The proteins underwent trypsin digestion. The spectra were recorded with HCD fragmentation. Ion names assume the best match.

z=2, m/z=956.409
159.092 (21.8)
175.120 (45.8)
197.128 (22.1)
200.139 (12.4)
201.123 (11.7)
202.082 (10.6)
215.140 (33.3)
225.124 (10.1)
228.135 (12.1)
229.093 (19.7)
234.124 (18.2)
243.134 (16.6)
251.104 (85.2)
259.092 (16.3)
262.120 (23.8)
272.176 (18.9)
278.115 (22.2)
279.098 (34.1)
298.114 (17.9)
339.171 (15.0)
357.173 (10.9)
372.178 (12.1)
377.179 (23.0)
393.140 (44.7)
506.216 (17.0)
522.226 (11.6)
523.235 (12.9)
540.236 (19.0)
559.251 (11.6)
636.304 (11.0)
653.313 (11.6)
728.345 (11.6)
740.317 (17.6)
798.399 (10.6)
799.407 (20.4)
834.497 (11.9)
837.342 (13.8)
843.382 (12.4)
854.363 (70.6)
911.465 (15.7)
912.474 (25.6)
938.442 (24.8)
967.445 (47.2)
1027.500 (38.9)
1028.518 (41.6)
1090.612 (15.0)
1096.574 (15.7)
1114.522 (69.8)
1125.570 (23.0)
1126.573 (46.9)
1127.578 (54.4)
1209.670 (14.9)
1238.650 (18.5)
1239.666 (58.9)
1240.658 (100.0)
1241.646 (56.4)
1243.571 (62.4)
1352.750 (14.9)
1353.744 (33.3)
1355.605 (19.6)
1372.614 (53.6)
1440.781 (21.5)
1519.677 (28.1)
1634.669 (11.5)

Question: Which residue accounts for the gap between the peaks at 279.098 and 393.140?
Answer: Gap: 114.042 | Match: asparagine (N) | Residue mass: 114.043

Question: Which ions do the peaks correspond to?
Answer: 251.104 a2; 854.363 y7; 1114.522 y9; 1243.571 y10; 1372.614 y11; 967.445 y8; 175.120 y1; 393.140 b3; 279.098 b2; 1519.677 y12; 377.179 y3; 740.317 y6; 506.216 y4; 837.342 y7-NH3

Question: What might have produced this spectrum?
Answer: DYNFEEFINSFESDR
Probability: 99%

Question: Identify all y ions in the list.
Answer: y1, y3, y4, y6, y7, y8, y9, y10, y11 and y12.

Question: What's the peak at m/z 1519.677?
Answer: The signal at m/z 1519.677 is annotated y12: the last 12 residues (FEEFINSFESDR), charge 1+.

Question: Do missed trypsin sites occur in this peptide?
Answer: No missed sites.